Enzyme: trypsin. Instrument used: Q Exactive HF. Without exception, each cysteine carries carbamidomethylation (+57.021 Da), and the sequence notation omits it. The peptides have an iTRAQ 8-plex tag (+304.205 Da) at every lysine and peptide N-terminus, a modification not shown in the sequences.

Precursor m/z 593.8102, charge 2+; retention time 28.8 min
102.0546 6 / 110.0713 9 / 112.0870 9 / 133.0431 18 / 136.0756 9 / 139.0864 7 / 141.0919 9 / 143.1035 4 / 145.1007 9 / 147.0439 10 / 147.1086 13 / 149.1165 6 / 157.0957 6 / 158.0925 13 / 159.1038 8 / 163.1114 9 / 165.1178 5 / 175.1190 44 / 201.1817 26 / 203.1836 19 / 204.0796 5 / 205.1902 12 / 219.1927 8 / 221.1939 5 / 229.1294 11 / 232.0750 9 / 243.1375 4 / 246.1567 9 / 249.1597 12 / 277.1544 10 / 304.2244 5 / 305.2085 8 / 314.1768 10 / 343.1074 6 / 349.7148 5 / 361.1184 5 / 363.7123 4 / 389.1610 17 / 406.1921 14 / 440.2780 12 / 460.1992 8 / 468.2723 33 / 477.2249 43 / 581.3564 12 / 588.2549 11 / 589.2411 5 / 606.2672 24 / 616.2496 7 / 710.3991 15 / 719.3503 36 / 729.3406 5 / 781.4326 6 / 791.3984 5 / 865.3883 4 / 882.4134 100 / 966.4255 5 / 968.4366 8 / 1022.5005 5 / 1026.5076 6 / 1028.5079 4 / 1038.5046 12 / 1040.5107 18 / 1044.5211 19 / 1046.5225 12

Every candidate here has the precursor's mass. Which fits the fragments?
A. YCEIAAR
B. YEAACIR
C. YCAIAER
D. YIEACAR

D, which is YIEACAR.

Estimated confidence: 0.99
Peak identities:
| m/z | ion |
|---|---|
| 102.0546 | Imm-E |
| 112.0870 | Imm-R-NH3 |
| 133.0431 | Imm-C(cam) |
| 136.0756 | Imm-Y |
| 158.0925 | y1-NH3+ |
| 175.1190 | y1+ |
| 229.1294 | y2-NH3+ |
| 246.1567 | y2+ |
| 343.1074 | internal EAC-H2O |
| 361.1184 | internal EAC |
| 389.1610 | y3-NH3+ |
| 406.1921 | y3+ |
| 440.2780 | a1+ |
| 460.1992 | y4-NH3+ |
| 468.2723 | b1+ |
| 477.2249 | y4+ |
| 581.3564 | b2+ |
| 588.2549 | y5-H2O+ |
| 589.2411 | y5-NH3+ |
| 606.2672 | y5+ |
| 710.3991 | b3+ |
| 719.3503 | y6+ |
| 781.4326 | b4+ |